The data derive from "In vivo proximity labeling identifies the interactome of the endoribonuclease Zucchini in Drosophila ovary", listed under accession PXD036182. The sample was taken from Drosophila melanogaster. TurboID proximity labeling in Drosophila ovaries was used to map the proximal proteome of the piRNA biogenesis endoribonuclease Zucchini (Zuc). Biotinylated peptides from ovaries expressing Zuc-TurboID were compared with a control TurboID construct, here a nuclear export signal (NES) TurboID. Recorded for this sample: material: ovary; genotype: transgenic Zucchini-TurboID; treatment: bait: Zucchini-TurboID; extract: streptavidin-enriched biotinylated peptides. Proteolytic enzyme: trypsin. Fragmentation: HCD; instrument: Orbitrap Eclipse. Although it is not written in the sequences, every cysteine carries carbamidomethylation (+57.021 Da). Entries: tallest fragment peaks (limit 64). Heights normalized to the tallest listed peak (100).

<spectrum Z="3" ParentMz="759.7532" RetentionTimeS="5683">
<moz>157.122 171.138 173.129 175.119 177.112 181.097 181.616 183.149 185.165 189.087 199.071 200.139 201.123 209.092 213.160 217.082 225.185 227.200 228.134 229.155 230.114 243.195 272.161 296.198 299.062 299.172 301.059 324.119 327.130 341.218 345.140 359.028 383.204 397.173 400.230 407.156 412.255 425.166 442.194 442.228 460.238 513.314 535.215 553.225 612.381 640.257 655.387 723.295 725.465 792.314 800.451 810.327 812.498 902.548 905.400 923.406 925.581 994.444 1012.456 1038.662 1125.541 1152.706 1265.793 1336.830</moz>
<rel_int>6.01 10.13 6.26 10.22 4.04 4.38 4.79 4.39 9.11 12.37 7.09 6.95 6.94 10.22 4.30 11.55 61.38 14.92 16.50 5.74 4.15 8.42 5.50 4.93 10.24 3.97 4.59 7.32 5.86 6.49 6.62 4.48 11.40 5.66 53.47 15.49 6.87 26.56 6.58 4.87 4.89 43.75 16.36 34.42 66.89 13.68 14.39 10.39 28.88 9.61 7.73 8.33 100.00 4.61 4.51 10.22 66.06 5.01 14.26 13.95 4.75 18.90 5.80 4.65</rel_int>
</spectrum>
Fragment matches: int. SL-CO at 173.129 | y1 at 175.119 | a2 at 181.097 | int. IV-CO at 185.165 | int. ST at 189.087 | int. DT-H2O at 199.071 | int. IN-CO at 200.139 | int. SL at 201.123 | b2 at 209.092 | int. IV at 213.160 | int. DT at 217.082 | int. IN at 228.134 | int. TQ at 230.114 | int. SLA at 272.161 | int. AIN at 299.172 | b3 at 324.119 | int. DTQ-H2O at 327.130 | int. INI at 341.218 | int. DTQ at 345.140 | y3-NH3 at 383.204 | a4 at 397.173 | y3 at 400.230 | b4-H2O at 407.156 | int. LAIN at 412.255 | b4 at 425.166 | int. PDTQ at 442.194 | y4 at 513.314 | b5-H2O at 535.215 | b5 at 553.225 | y5 at 612.381 | b6 at 640.257 | b7-H2O at 723.295 | y6 at 725.465 | b8-H2O at 810.327 | y7 at 812.498 | b9-H2O at 923.406 | y8 at 925.581 | b10-H2O at 994.444 | b10 at 1012.456 | y9 at 1038.662 | b11 at 1125.541 | y10 at 1152.706 | y11 at 1265.793 | y12 at 1336.830
Suggested sequence: [-17.0265]-QPDTQSTSLAINILSIVLPQR (0.99)
PTMs: cyclisation to pyroglutamate on the N-terminus | Formula: C100H169N27O33 | Calculated monoisotopic mass: 2276.2376 Da | Precursor error: +0.1 ppm | Matched intensity: 79% | Bonds covered: 16 of 20 | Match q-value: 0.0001 | Protein match: 26S proteasome non-ATPase regulatory subunit 5 (CG12096, Q9VYG1) | Location: 147-167 | Order taken from the database: Q1-P2, T7-L9, P19-Q20